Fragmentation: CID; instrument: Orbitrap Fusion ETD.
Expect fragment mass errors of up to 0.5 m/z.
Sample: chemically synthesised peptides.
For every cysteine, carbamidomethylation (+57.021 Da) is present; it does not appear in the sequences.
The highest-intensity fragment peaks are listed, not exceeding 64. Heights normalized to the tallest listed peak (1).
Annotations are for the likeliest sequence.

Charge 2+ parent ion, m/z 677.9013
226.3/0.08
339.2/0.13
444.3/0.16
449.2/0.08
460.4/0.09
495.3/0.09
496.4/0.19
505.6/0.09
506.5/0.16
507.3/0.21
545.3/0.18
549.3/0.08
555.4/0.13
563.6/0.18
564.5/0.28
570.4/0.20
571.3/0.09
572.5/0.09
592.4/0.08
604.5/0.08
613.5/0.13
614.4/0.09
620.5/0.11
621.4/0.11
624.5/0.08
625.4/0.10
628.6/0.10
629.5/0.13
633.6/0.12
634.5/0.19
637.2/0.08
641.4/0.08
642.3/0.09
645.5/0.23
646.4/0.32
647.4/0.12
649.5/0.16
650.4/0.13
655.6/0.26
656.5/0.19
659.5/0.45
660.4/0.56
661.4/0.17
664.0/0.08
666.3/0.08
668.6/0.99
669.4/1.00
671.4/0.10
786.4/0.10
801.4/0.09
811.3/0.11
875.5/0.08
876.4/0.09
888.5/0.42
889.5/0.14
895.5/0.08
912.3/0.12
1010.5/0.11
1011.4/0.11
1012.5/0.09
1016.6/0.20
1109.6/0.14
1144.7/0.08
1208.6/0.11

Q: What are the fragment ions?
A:
| m/z | ion |
|---|---|
| 460.4 | y4 |
| 801.4 | y7 |
| 888.5 | y8 |
| 1016.6 | y9 |
| 1144.7 | y10 |
| 629.5 | y11^2 |
| 339.2 | b3 |
| 895.5 | b8 |
| 1010.5 | b9 |
| 1109.6 | b10 |
| 1208.6 | b11 |
| 449.2 | b4-H2O |
| 666.3 | b6-NH3 |
| 668.6 | p-H2O^2 |
| 889.5 | y8 iso1 |

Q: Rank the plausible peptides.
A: PLQKSEIVDVVK 0.99